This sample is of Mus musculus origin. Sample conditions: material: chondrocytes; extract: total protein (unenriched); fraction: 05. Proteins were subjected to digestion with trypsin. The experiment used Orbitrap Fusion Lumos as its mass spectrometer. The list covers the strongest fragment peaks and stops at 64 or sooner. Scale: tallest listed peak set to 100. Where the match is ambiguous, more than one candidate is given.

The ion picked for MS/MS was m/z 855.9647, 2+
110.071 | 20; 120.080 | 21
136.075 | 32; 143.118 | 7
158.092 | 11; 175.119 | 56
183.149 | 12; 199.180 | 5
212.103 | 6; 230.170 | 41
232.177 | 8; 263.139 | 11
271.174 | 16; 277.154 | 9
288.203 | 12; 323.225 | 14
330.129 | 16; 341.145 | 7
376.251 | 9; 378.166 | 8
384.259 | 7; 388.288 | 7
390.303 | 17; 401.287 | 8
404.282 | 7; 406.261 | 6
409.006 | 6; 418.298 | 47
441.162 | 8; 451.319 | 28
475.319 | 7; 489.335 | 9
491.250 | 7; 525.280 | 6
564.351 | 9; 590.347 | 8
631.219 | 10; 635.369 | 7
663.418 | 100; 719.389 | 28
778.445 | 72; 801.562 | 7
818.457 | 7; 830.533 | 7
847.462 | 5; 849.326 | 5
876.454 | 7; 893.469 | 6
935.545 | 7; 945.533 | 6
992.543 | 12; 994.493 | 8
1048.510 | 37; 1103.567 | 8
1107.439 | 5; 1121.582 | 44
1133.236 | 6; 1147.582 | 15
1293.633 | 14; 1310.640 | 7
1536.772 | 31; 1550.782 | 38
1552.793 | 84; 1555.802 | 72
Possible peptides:
#1 [+304.2071]-LGDEVDDVYLIR | 0.99
Modifications: a TMTpro tag on the N-terminus
Calculated mass: 1709.9161 Da
Mass error: -0.7 ppm
Matched intensity: 55%
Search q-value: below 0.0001
From protein: G-rich sequence factor 1 (Grsf1, Q8C5Q4)
Location: 141-152
Taxon: Mus musculus
Order not shown by the fragments: none
Peaks accounted for:
663.418	y5
778.445	y6
175.119	y1
418.298	b1
1121.582	y9
1048.510	b7
136.075	immonium Y
719.389	b4
390.303	a1
271.174	y2-17
330.129	internal-VDD
1147.582	b8
1293.633	y11
288.203	y2
992.543	y8
263.139	internal-VY
158.092	y1-17
564.351	y4
277.154	internal-YL
590.347	b3
401.287	y3
1103.567	y9-18
378.166	internal-DVY
491.250	internal-DVYL
1310.640	b9
384.259	y3-17
876.454	y7-17
818.457	b5
475.319	b2
893.469	y7